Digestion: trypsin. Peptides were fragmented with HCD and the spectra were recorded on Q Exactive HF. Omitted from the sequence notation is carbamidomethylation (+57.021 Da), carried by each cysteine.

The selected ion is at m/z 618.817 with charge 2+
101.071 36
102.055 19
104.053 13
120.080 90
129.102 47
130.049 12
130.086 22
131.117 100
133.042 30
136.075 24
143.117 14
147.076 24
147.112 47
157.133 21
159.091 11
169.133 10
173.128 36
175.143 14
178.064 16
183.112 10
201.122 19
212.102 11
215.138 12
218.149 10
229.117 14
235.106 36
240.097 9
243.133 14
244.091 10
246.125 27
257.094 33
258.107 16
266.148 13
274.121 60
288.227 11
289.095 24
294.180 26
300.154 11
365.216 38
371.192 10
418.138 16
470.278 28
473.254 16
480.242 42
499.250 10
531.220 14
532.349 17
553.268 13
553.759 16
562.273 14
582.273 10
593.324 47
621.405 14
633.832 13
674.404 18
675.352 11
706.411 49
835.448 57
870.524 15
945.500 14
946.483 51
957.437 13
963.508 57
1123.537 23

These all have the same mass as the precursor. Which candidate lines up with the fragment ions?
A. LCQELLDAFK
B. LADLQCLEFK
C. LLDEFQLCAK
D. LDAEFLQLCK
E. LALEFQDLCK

Choice A (LCQELLDAFK). Matched b and y ions per candidate: 12 for A, 5 for B, 4 for C, 5 for D and 3 for E.

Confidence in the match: very strong
Annotated peaks: Q immonium = 101.071 | E immonium = 102.055 | F immonium = 120.080 | y1-H2O = 129.102 | y1-NH3 = 130.086 | C(cam) immonium = 133.042 | y1 = 147.112 | int. LD-CO = 201.122 | int. EL-CO = 215.138 | int. LD = 229.117 | int. QE-H2O = 240.097 | int. EL = 243.133 | a2 = 246.125 | int. QE = 258.107 | b2 = 274.121 | int. CQ = 289.095 | y2 = 294.180 | int. LDA = 300.154 | y3 = 365.216 | int. QEL = 371.192 | int. CQE = 418.138 | y8-H2O++ = 473.254 | y4 = 480.242 | b4 = 531.220 | y9-H2O++ = 553.268 | y9-NH3++ = 553.759 | y9++ = 562.273 | y5 = 593.324 | y6 = 706.411 | y7 = 835.448 | y8-H2O = 945.500 | y8-NH3 = 946.483 | y8 = 963.508 | y9 = 1123.537